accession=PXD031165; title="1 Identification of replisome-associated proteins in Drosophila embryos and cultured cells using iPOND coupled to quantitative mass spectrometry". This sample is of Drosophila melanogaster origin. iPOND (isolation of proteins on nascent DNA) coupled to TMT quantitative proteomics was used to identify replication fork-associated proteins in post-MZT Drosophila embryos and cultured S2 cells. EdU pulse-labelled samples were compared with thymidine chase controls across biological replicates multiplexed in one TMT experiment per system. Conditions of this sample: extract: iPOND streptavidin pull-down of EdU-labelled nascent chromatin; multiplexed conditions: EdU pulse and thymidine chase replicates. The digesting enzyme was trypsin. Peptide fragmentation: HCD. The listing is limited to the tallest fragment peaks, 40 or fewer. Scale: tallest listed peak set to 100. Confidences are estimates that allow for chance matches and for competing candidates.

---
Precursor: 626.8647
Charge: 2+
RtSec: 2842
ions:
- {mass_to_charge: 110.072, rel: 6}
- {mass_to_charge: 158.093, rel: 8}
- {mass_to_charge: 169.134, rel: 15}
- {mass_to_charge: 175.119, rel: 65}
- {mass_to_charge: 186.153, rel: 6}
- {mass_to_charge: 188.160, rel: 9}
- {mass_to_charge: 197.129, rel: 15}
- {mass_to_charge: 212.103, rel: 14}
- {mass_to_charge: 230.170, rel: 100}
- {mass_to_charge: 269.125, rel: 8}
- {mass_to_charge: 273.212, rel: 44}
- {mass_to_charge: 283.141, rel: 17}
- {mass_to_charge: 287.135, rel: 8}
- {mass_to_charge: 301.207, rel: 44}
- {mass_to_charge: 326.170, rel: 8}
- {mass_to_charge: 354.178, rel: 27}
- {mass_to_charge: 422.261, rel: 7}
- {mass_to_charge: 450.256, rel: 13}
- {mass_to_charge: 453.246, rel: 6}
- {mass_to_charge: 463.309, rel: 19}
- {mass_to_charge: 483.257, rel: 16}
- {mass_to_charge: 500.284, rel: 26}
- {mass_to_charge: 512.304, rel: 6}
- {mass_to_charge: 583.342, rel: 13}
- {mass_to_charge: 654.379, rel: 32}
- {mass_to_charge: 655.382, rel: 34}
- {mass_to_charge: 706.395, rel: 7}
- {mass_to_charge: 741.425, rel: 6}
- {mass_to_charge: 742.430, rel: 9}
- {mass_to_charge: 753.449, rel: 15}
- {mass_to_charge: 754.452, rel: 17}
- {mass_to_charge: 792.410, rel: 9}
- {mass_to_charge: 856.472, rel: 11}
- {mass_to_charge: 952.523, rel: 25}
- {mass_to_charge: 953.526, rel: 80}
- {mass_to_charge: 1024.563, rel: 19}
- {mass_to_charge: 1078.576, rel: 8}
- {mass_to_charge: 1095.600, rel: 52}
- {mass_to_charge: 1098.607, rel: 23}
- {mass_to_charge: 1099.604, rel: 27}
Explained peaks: y1-NH3 at 158.093, y1 at 175.119, tag ion at 230.170, a1 at 273.212, PNA internal at 283.141, y2-NH3 at 287.135, b1 at 301.207, PVE internal at 326.170, PNAA internal at 354.178, PNAAV internal at 453.246, y4-NH3 at 483.257, y4 at 500.284, b3 at 512.304, b4 at 583.342, b5 at 654.379, y7 at 741.425, b6 at 753.449, y9 at 952.523
Top candidate: [TMT6plex]-APNAAVPVER (99%)
Formula: C52[13C]4H94N15[15N]O16
Monoisotopic mass: 1251.7138 Da
Error: +0.8 ppm
Matched intensity: 53%
Bond coverage: 6 of 9
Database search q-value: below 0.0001
Protein: Adenylate kinase 2 (Ak2, Q9U915)
Location: 2-11
Organism: Drosophila melanogaster